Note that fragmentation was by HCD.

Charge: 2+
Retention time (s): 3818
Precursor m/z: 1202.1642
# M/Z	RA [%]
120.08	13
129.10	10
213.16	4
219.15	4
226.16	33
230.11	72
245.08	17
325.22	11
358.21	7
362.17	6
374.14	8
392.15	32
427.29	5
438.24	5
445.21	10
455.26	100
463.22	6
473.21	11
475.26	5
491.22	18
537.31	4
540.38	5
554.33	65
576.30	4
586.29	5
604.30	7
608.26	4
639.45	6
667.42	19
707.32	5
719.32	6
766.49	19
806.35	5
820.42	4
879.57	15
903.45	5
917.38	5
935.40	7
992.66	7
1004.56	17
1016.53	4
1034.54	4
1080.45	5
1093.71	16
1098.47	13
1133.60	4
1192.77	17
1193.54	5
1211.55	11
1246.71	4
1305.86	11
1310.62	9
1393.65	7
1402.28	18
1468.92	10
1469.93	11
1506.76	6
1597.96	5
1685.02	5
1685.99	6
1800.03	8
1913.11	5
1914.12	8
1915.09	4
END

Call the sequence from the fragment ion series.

Neutral precursor mass: 2402.314 Da, from m/z 1202.1642 at charge 2+.

y series from the C-terminal end, starting value H2O + H+ (19.018):
y2 230.11: +211.09 = a gap that fits N + P (order open)
y3 358.21: +128.10 = K
y4 455.26: +97.05 = P
y5 554.33: +99.07 = V
y6 667.42: +113.09 = L/I
y7 766.49: +99.07 = V
y8 879.57: +113.08 = L/I
y9 992.66: +113.09 = L/I
y10 1093.71: +101.05 = T
y11 1192.77: +99.06 = V
y12 1305.86: +113.09 = L/I
y13 1468.92: +163.06 = Y
y14 1597.96: +129.04 = E
y16 1800.03: +202.07 = a gap that fits A + M, or D + S (order open)
y17 1913.11: +113.08 = L/I
Difference between MH+ and the last y ion: 490.21 = a stretch that the mass alone does not identify

Series: b; read from: N-terminus; start: a proton (1.007):
b2 245.08: +244.07 = a gap that fits D + E, or M(+15.99) + P (order open)
b3 392.15: +147.07 = F
b4 491.22: +99.07 = V
b5 604.30: +113.08 = L/I
b6 719.32: +115.02 = D
b7 806.35: +87.03 = S
b8 935.40: +129.05 = E
b9 1098.47: +163.07 = Y
b10 1211.55: +113.08 = L/I
b11 1310.62: +99.07 = V

Sequence with mass gaps: <244.07>FVLDSEYLVTLLVLVPK<211.09>. L is written for L/I.

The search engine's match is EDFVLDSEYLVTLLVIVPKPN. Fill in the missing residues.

- ED: calculated 244.070, observed 244.07
- PN: calculated 211.096, observed 211.09
Its calculated mass is 2402.298 Da, and the precursor gives 2402.314.

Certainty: 0.99
Labelled peaks: 120.08 -> immonium F; 213.16 -> int VL; 226.16 -> int PK; 230.11 -> y2; 245.08 -> b2; 325.22 -> int VPK; 358.21 -> y3; 362.17 -> int DFV; 374.14 -> b3-18; 392.15 -> b3; 427.29 -> int LVTL; 438.24 -> y4-17; 455.26 -> y4; 463.22 -> a4; 473.21 -> b4-18; 491.22 -> b4; 537.31 -> y5-17; 554.33 -> y5; 576.30 -> a5; 586.29 -> b5-18; 604.30 -> b5; 667.42 -> y6; 719.32 -> b6; 766.49 -> y7; 806.35 -> b7; 879.57 -> y8; 917.38 -> b8-18; 935.40 -> b8; 992.66 -> y9; 1080.45 -> b9-18; 1093.71 -> y10; 1098.47 -> b9; 1192.77 -> y11; 1193.54 -> b10-18; 1211.55 -> b10; 1305.86 -> y12; 1310.62 -> b11; 1393.65 -> b12-18; 1468.92 -> y13; 1469.93 -> y13 isotope; 1597.96 -> y14; 1800.03 -> y16; 1913.11 -> y17; 1914.12 -> y17 isotope